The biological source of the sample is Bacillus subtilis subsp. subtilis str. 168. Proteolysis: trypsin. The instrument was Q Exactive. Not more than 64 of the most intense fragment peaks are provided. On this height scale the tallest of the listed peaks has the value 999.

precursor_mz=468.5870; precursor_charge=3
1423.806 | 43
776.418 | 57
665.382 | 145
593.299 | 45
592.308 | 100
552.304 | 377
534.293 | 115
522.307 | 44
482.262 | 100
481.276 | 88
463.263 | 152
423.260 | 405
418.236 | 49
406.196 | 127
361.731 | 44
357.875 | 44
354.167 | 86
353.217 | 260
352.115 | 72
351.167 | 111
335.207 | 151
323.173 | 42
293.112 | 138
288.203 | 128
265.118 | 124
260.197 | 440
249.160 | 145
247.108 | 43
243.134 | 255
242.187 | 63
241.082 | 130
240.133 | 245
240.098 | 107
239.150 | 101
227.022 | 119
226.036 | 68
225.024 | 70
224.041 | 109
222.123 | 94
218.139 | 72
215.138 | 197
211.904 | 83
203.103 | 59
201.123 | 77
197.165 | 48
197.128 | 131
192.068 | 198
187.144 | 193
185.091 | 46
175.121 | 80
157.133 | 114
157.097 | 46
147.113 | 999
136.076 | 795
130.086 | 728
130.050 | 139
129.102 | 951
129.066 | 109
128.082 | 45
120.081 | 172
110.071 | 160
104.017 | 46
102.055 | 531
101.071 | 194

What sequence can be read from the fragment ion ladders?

At charge 3+, a precursor m/z of 468.5870 gives a neutral mass of 1402.739 Da.

y ladder from the C-terminus, baseline water + proton = 19.018:
y1 147.113: +128.095 = K
y2 260.197: +113.084 = L/I
y3 423.260: +163.063 = Y
y4 552.304: +129.044 = E
y5 665.382: +113.078 = L/I
What remains between the final y ion and the whole peptide (MH+)? 738.36 = a gap, left open

Starting from a proton (1.007), the b series reads from the N-terminus:
b 240.133: +239.126 = a gap, left open
b 353.217: +113.084 = L/I
b 482.262: +129.045 = E

Across the two ladders, b 482.262 to the complement of y 665.382: 257.11 = possibly A + W, or E + Q

Together the steps give (239.126 Da)LE(257.11 Da)LEYLK, with each open stretch written as its mass. L = Leu or Ile.

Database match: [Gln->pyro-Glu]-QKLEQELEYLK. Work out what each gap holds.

[Gln->pyro-Glu]-QK accounts for the 239.126 gap (calc. 239.127).
QE accounts for the 257.11 gap (calc. 257.101).
Its calculated mass is 1402.734 Da, and the precursor gives 1402.739.

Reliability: 99%
Annotated peaks: 101.07 -> imm(Q); 102.06 -> imm(E); 129.10 -> y1-H2O; 130.09 -> y1-NH3; 136.08 -> imm(Y); 147.11 -> y1; 215.14 -> int(LE-CO); 222.12 -> b2-H2O; 240.13 -> b2; 242.19 -> y2-H2O; 243.13 -> int(LE); 260.20 -> y2; 265.12 -> int(EY-CO); 293.11 -> int(EY); 335.21 -> b3-H2O; 353.22 -> b3; 406.20 -> int(LEY); 423.26 -> y3; 482.26 -> b4; 534.29 -> y4-H2O; 552.30 -> y4; 592.31 -> b5-H2O; 593.30 -> b5-NH3; 665.38 -> y5; 776.42 -> y6-H2O